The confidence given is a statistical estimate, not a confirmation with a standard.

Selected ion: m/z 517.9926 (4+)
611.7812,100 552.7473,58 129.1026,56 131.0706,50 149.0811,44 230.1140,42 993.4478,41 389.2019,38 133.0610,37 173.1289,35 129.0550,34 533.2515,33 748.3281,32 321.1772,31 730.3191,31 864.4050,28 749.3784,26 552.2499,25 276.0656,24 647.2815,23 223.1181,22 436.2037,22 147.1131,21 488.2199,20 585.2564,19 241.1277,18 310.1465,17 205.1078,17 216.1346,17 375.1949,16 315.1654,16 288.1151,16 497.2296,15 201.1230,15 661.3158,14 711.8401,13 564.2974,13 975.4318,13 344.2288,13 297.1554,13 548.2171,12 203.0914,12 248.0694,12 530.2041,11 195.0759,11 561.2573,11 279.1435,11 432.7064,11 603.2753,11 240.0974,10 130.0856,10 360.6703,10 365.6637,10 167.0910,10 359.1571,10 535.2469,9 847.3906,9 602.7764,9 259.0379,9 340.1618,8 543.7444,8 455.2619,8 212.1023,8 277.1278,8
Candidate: DC[Carbamidomethyl]SKGVTVTQEDGQKDSSK
Chance of being right: 99%
Elemental formula: C81H137N25O36S
Monoisotopic mass: 2067.9379 Da
Source protein: Isoform 3 of Nonsense-mediated mRNA decay factor SMG7 (Smg7, Q5RJH6-3)
Location: 569-587
Species: Mus musculus
Measured neutral mass: 2067.941 Da
Residues the ladder does not order: D1-C2, S3-G5, G13-Q14
Fragment matches: [(147.1131, "y1"), (321.1772, "y3"), (436.2037, "y4"), (564.2974, "y5"), (749.3784, "y7"), (375.1949, "y7^2"), (864.4050, "y8"), (432.7064, "y8^2"), (993.4478, "y9"), (497.2296, "y9^2"), (561.2573, "y10^2"), (611.7812, "y11^2"), (661.3158, "y12^2"), (711.8401, "y13^2"), (276.0656, "b2"), (548.2171, "b5"), (647.2815, "b6"), (748.3281, "b7"), (847.3906, "b8"), (603.2753, "b11^2"), (129.1026, "y1-H2O"), (130.0856, "y1-NH3"), (216.1346, "y2-H2O"), (975.4318, "y9-H2O"), (488.2199, "y9-H2O^2"), (552.2499, "y10-H2O^2"), (552.7473, "y10-NH3^2"), (602.7764, "y11-H2O^2"), (530.2041, "b5-H2O"), (730.3191, "b7-H2O"), (365.6637, "b7-H2O^2"), (248.0694, "a2"), (173.1289, "internal VT-CO"), (201.1230, "internal VT"), (212.1023, "internal TQ-H2O"), (230.1140, "internal TQ"), (359.1571, "internal TQE")]

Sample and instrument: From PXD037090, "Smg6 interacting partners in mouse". Taxonomy: Mus musculus. Experimental condition: material: testis lysate; treatment: immunoprecipitation with anti-SMG7. The enzyme used for digestion was trypsin. Instrument: LTQ Orbitrap Elite, HCD.